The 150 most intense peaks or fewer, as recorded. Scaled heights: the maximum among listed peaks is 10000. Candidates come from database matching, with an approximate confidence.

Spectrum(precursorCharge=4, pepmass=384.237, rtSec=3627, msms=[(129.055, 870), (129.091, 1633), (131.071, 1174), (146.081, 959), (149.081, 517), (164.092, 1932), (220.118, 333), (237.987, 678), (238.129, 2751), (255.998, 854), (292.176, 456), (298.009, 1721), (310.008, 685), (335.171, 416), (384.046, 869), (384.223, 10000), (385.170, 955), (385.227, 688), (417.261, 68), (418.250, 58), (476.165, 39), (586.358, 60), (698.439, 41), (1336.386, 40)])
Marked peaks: 586.36 (y5), 417.26 (b3), 698.44 (b6), 418.25 (b7^2)
Hits:
- LRFPALHLPTLQK 90%
Chemical formula: C73H120N20O16
Calculated monoisotopic mass: 1532.9191 Da
Backbone bonds with an ion: 4 of 12
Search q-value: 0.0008
Protein: 60S ribosomal protein L18a (PF3D7_1341200, Q8IDS6)
Position in protein: 156-168
Species: Plasmodium falciparum
Residues the ladder does not order: L1-F3, P4-L6, P9-K13

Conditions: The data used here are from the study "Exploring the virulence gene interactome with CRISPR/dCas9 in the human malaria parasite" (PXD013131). The sample was prepared from Plasmodium falciparum 3D7. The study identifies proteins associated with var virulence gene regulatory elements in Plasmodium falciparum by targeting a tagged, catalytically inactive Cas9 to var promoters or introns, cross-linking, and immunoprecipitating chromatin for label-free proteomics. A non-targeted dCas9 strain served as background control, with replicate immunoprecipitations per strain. Experimental condition: strain: 3D7. Digestion enzyme: trypsin. MS/MS on Q Exactive HF-X, fragmentation by HCD.